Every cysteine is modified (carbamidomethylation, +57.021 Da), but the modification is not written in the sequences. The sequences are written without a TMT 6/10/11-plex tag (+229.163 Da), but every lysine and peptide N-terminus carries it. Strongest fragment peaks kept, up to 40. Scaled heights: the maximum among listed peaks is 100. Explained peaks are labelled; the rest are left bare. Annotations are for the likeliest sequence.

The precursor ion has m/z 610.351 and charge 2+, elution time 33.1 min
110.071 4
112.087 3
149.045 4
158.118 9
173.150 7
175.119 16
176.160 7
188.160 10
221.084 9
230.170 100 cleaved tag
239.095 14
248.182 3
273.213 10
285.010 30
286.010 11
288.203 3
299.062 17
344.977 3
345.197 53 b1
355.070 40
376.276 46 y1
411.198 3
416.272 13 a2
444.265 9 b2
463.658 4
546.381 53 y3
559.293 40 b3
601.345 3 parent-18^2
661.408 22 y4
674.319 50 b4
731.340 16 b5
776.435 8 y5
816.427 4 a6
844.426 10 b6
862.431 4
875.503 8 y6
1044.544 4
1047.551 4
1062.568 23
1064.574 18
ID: DVDDGLK - 99%
Modified residues: only the fixed ones | Formula: C47[13C]8H92N10[15N]2O18 | Theoretical neutral mass: 1218.6862 Da | Matched intensity: 62% | Bond coverage: 6 of 6 | From protein: Acetyl-CoA carboxylase 1 (Acaca, Q5SWU9)

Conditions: Source organism: Mus musculus. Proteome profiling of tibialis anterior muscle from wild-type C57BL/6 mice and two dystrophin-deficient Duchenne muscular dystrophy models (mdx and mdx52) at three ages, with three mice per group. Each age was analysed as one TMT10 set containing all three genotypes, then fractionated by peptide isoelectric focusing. Sample details: strain: C57BL/6 background; material: tibialis anterior muscle; health: mixed: healthy and Duchenne muscular dystrophy models; multiplexed genotypes: wild type, mdx, mdx52 (3 mice each); fraction: IEF fraction 08. The protease here was trypsin. Precursors were fragmented using HCD; instrument: Q Exactive.